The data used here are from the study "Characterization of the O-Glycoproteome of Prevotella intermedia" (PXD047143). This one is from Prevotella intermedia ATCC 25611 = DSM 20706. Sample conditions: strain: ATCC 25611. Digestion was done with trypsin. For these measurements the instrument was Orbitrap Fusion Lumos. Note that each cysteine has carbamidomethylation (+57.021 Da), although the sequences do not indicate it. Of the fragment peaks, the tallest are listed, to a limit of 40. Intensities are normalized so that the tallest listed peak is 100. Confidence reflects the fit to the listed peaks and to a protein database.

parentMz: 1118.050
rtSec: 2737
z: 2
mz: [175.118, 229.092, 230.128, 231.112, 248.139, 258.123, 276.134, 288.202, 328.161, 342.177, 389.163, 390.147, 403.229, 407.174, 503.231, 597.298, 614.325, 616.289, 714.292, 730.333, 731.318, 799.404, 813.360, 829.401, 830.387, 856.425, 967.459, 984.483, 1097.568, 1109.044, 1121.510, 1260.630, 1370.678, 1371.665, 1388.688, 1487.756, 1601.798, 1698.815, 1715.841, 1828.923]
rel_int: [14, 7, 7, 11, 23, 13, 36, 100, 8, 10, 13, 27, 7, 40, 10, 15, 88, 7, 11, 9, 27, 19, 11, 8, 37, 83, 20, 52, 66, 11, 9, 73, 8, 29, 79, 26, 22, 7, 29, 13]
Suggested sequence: QFMLNNVQYLQGGQPNDLR, probability 99%
Modified residues: none; Chemical formula: C97H151N29O30S; Calculated mass: 2234.0902 Da; Neutral mass: 2234.085 Da; Stretches of unproven order: Q1-F2, G13-Q14, P15-N16
What each peak is: {"y1": 175.118, "int NN": 229.092, "a2": 248.139, "b2-18": 258.123, "b2": 276.134, "y2": 288.202, "int NNV": 328.161, "int LNN": 342.177, "b3-18": 389.163, "b3-17": 390.147, "y3": 403.229, "b3": 407.174, "b4-17": 503.231, "y5-17": 597.298, "y5": 614.325, "b5-18": 616.289, "b6-18": 730.333, "b6-17": 731.318, "y7": 799.404, "b7-18": 829.401, "b7-17": 830.387, "y8": 856.425, "y9-17": 967.459, "y9": 984.483, "y10": 1097.568, "prec-18^2": 1109.044, "b9-17": 1121.510, "y11": 1260.630, "y12-18": 1370.678, "y12-17": 1371.665, "y12": 1388.688, "y13": 1487.756, "y14": 1601.798, "y15-17": 1698.815, "y15": 1715.841, "y16": 1828.923}